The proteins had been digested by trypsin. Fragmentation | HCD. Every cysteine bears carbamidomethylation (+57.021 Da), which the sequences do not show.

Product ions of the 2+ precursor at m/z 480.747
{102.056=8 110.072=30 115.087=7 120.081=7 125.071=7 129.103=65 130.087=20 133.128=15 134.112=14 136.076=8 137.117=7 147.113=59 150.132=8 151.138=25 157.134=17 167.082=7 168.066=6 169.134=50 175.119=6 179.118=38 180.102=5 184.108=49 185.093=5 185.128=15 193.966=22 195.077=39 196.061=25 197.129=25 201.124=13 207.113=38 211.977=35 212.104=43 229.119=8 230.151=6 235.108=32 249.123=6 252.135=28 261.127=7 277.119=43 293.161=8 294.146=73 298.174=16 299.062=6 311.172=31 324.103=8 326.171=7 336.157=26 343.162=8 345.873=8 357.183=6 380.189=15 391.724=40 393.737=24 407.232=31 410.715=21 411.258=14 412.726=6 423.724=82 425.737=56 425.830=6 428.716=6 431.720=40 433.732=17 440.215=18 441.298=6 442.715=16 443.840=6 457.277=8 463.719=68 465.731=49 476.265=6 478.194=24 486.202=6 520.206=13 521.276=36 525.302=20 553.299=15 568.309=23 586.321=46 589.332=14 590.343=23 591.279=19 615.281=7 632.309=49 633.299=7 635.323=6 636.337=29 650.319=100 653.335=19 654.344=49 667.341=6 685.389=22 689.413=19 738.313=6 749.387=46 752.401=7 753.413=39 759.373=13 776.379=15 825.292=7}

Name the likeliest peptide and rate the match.
NPVENIM[+15.9949]K (confidence 99%)

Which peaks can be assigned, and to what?
102.056: immonium E
129.103: y1-H2O
130.087: y1-NH3
147.113: y1
184.108: a2
195.077: b2-NH3
212.104: b2
230.151: y2-CH4SO
277.119: y2-NH3
293.161: b3-H2O
294.146: y2
311.172: b3
326.171: int. PVE
343.162: int. VEN
391.724: y7-CH4SO 2+
407.232: y3
423.724: y7 2+
440.215: b4
457.277: y4-CH4SO
521.276: y4
553.299: int. PVENI
586.321: y5-CH4SO
632.309: y5-H2O
650.319: y5
667.341: b6
685.389: y6-CH4SO
749.387: y6